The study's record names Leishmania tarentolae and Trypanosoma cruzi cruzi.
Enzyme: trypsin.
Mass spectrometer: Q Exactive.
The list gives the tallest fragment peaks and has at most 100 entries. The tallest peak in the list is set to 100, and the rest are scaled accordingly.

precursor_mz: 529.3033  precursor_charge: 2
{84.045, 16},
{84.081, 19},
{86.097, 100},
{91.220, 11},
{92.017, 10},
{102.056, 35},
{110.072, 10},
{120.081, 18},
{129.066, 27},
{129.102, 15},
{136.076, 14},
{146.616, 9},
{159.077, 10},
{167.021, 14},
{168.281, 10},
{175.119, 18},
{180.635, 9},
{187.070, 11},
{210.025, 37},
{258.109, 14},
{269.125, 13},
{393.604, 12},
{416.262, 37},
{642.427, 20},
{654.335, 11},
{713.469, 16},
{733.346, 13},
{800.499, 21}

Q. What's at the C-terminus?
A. R, arginine.

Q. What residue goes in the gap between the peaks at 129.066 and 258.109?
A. Delta = 129.043; match: glutamate (E) (residue mass 129.043).

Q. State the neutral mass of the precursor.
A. Take the m/z, subtract 1.00728, multiply what remains by 2, and you get 1056.592 Da.

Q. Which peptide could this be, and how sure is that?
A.
1. AGESALLGALR [very strong, 99%]

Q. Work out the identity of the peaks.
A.
- 84.045: E-H2O immonium
- 86.097: L/I immonium
- 102.056: E immonium
- 129.066: b2
- 159.077: internal-SA
- 175.119: y1
- 187.070: internal-GE
- 258.109: b3
- 416.262: y4
- 642.427: y6
- 713.469: y7
- 800.499: y8

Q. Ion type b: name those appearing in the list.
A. b2 and b3.

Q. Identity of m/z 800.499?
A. The ion y8 gives the peak at m/z 800.499; it corresponds to the last 8 residues (SALLGALR), charge 1+.

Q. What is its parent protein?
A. Uncharacterized protein (LtaPh_0606600, A0A640K9Y7, Leishmania tarentolae), residues 582 to 592.

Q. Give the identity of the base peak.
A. The ion at m/z 86.097 is L/I immonium, corresponding to the immonium ion of leucine or isoleucine.